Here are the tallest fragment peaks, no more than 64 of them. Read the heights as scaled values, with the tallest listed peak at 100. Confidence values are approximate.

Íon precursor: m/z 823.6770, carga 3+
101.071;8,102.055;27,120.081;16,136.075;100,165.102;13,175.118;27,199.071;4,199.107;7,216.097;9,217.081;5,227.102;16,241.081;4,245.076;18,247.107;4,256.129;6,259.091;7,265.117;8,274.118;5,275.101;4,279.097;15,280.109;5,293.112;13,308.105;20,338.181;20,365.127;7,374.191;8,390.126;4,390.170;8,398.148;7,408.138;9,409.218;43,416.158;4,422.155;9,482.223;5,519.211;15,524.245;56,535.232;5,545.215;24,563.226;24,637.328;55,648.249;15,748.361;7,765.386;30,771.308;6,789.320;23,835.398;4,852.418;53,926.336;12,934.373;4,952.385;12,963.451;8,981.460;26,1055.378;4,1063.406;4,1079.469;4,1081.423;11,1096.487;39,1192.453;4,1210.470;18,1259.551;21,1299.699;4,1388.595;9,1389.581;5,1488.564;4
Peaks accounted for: 175.118 = y1 | 338.181 = y2 | 409.218 = y3 | 524.245 = y4 | 637.328 = y5 | 765.386 = y6 | 852.418 = y7 | 981.460 = y8 | 1096.487 = y9 | 1259.551 = y10 | 1388.595 = y11 | 308.105 = b2 | 365.127 = b3 | 563.226 = b5 | 789.320 = b7 | 952.385 = b8 | 1081.423 = b9 | 1210.470 = b10 | 1488.564 = b12 | 748.361 = y6-NH3 | 374.191 = y6-H2O 2+ | 835.398 = y7-NH3 | 963.451 = y8-H2O | 482.223 = y8-H2O 2+ | 1079.469 = y9-NH3 | 545.215 = b5-H2O | 771.308 = b7-H2O | 934.373 = b8-H2O | 1063.406 = b9-H2O | 1192.453 = b10-H2O | 280.109 = a2 | 535.232 = a5 | 199.071 = int. ES-H2O | 199.107 = int. PT | 216.097 = int. SQ | 217.081 = int. ES | 227.102 = int. PE | 241.081 = int. EE-H2O | 245.076 = int. DE | 256.129 = int. GPT | 259.091 = int. EE | 265.117 = int. EY-CO | 275.101 = int. EY-H2O | 279.097 = int. YD | 293.112 = int. EY | 390.126 = int. EYD-H2O | 408.138 = int. EYD | 416.158 = int. C[Carbamidomethyl]GPT | 422.155 = int. EYE | 648.249 = int. PEYEE | 101.071 = imm Q | 102.055 = imm E | 120.081 = imm F | 136.075 = imm Y
Possible sequences:
1. FC[Carbamidomethyl]GPTPEYEEYDESQLDAYR [firm, 99%]
Modifications: carbamidomethylation on C2; Formula: C108H149N25O40S; Theoretical neutral mass: 2468.0114 Da; Intensity explained: 92%; Observed mass: 2468.009 Da; Residues whose order the peaks leave open: F1-C2, P4-T5, P6-E7

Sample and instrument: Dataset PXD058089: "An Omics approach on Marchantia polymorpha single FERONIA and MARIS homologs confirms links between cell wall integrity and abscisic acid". Species: Marchantia polymorpha. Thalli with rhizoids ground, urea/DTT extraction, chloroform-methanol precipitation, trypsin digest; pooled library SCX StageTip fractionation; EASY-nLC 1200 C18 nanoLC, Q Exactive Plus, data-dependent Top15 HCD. Sample details: run type: fraction series; material: thallus with rhizoids; pooled conditions: Tak-1, Tak-2, Mpfer-1, Mpmri-1; extract: strong cation exchange fractionation; fraction: SCX fraction 6. Digestion protease: trypsin. Instrument = Q Exactive Plus; fragmentation = HCD.